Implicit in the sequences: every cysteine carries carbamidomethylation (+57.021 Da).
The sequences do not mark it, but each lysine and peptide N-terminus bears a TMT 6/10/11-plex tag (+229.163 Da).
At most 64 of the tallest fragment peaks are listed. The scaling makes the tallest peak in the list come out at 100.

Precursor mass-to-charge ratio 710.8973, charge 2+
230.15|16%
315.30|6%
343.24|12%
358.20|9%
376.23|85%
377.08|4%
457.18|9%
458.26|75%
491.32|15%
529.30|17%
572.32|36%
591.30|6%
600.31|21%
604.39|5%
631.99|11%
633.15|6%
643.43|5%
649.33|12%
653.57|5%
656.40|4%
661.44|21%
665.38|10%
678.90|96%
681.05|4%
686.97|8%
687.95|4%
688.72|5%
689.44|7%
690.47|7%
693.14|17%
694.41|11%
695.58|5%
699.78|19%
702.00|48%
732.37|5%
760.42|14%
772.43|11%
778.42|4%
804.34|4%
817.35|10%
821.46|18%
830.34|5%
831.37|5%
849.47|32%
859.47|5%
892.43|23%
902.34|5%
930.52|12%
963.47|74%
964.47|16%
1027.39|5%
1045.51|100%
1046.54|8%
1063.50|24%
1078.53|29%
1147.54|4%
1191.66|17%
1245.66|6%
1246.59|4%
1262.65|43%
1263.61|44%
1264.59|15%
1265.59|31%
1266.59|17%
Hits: {"LDAACGIDK": "99%"}
Modified residues: only the fixed ones; Bonds covered: 8 of 8; Stretches of unproven order: none
Peak identities: 315.30 a1; 343.24 b1; 358.20 y1-H2O; 376.23 y1; 377.08 y1 13C; 458.26 b2; 491.32 y2; 529.30 b3; 600.31 b4; 604.39 y3; 643.43 y4-H2O; 661.44 y4; 702.00 p-H2O++; 732.37 a5; 760.42 b5; 804.34 y5-NH3; 817.35 b6; 821.46 y5; 892.43 y6; 930.52 b7; 963.47 y7; 964.47 y7 13C; 1027.39 b8-H2O; 1045.51 b8; 1046.54 b8 13C; 1078.53 y8

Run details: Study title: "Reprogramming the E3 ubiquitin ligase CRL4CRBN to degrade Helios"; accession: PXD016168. Sample origin: Homo sapiens. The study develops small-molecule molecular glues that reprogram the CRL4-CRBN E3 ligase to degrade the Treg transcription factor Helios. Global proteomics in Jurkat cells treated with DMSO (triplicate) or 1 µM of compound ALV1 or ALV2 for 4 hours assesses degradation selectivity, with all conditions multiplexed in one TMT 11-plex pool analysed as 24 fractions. Sample details: run type: fraction series; strain: Jurkat; material: cells; health: T-cell acute lymphoblastic leukemia cell line; time: 4 hours; tmt channels: vehicle (DMSO) x3, ALV1 1 µM, ALV2 1 µM; fraction: 4. Protease for the digest: trypsin. Instrument = Orbitrap Fusion Lumos; fragmentation = CID. Fragment m/z values are accurate only to about 0.5.